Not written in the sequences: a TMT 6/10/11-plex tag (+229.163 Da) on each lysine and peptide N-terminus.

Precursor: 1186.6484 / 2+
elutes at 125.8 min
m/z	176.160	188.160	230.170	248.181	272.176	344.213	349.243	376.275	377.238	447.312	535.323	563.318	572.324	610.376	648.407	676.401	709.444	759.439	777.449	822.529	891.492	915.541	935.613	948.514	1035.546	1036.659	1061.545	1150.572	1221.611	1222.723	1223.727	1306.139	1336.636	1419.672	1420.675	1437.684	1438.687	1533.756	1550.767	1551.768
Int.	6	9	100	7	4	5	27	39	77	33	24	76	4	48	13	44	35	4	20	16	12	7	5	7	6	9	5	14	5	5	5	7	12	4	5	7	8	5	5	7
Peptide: FWITNGSDADTLIVYAK
ID confidence: 99%
Modified residues: only the fixed ones; Error: -0.3 ppm; Matched intensity: 92%; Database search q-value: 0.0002; Source protein: Isovaleryl-CoA dehydrogenase, mitochondrial (Ivd, Q9VSL9); Taxon: Drosophila melanogaster; Neutral mass: 2371.282 Da
Fragment assignments:
376.275  y1
447.312  y2
610.376  y3
709.444  y4
822.529  y5
935.613  y6
1036.659  y7
1222.723  y9
377.238  b1
563.318  b2
676.401  b3
777.449  b4
891.492  b5
948.514  b6
1035.546  b7
1150.572  b8
1221.611  b9
1336.636  b10
1437.684  b11
1550.767  b12
759.439  b4-H2O
1419.672  b11-H2O
349.243  a1
535.323  a2
648.407  a3
230.170  whole tag
1223.727  y9+i
1420.675  b11-H2O+i
1438.687  b11+i
1551.768  b12+i

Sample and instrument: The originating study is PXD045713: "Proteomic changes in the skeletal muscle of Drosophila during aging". Source organism: Drosophila melanogaster. Recorded for this sample: run type: fraction series; strain: w1118; material: thorax (skeletal muscle), male; mixed conditions: age 1 week and 8 weeks; fraction: 11. The protein sample was treated with trypsin for digestion. Spectra from Orbitrap Fusion, fragmentation method HCD.